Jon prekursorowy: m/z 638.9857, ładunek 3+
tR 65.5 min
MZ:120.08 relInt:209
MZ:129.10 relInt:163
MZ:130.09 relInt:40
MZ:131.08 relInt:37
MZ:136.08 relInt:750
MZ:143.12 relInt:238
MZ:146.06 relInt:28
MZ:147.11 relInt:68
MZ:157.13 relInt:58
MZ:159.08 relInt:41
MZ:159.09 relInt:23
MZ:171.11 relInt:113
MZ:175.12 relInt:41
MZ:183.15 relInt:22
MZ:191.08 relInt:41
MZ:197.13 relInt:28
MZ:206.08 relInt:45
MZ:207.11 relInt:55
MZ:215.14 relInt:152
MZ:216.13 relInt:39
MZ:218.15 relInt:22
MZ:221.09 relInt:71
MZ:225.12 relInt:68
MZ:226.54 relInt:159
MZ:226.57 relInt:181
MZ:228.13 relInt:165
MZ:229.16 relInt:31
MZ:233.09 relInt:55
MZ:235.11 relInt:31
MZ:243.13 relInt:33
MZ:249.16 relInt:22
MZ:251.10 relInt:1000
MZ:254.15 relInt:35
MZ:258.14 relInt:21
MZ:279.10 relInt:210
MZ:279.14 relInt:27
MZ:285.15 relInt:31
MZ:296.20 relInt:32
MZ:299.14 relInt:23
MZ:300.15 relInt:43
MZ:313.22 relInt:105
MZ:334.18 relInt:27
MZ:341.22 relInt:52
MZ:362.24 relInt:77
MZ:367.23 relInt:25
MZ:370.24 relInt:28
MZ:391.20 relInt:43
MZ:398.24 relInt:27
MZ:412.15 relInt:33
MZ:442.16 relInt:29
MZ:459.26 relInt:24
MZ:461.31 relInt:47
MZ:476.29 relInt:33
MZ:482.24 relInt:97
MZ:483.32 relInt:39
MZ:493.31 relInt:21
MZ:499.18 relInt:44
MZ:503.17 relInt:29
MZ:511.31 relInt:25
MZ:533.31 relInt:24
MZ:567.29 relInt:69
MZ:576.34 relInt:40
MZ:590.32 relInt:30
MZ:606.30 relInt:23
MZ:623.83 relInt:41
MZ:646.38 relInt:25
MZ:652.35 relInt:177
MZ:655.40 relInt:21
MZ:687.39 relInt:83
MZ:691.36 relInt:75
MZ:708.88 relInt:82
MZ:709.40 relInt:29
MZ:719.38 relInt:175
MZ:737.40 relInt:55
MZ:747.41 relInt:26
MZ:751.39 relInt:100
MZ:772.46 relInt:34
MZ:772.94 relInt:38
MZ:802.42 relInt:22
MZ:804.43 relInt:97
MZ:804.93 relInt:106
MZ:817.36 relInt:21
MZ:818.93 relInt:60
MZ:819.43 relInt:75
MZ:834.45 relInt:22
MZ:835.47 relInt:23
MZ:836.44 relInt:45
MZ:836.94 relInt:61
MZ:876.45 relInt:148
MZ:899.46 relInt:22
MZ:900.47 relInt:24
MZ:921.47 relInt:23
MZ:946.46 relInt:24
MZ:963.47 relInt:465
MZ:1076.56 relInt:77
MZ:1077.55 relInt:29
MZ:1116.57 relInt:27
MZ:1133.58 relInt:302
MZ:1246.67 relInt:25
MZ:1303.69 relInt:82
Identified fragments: 147.11 is y1 +K, 362.24 is y3 +SK, 461.31 is y4 +V, 576.34 is y5 +D, 691.36 is y6 +D, 819.43 is y7 +Q, 876.45 is y8 +G, 963.47 is y9 +S, 482.24 is y9++, 1076.56 is y10 +I, 1133.58 is y11 +G, 567.29 is y11++, 1246.67 is y12 +L, 623.83 is y12++, 1303.69 is y13 +G, 652.35 is y13++, 708.88 is y14++ +I, 737.40 is y15++ +G, 818.93 is y16++ +Y, 900.47 is y17++ +Y, 279.10 is b2 +DY, 442.16 is b3 +Y, 499.18 is b4 +G, 129.10 is y1-H2O, 130.09 is y1-NH3, 946.46 is y9-NH3, 1116.57 is y11-NH3, 251.10 is a2, 143.12 is internal-GI-CO, 171.11 is internal-GI, 216.13 is internal-SK, 221.09 is internal-YG, 228.13 is internal-GIG, 258.14 is internal-GIS, 334.18 is internal-YGI, 341.22 is internal-GIGL, 391.20 is internal-YGIG, 136.08 is Y immonium
Likeliest peptide: DYYGIGLGISGQDDVSKK
Match confidence: firm, 99%
Chemical formula: C84H131N21O30 | Calculated mass: 1913.9371 Da | Error: -0.9 ppm | Intensity explained: 63% | Backbone bonds with an ion: 16 of 17 | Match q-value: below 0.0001 | Source protein: Dipeptidase, putative (Ferpe_1227, H9UCS2) | Protein positions: 308-325 | Neutral mass: 1913.935 Da | Order taken from the database: S16-K17

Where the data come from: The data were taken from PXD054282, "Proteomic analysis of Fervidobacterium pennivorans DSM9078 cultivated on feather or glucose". Source organism: Fervidobacterium pennivorans DSM 9078. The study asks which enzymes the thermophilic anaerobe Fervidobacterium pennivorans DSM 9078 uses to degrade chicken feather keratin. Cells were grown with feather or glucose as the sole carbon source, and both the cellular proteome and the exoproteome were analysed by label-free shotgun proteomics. Proteins were cut into peptides with trypsin. Acquired on Orbitrap Exploris 480.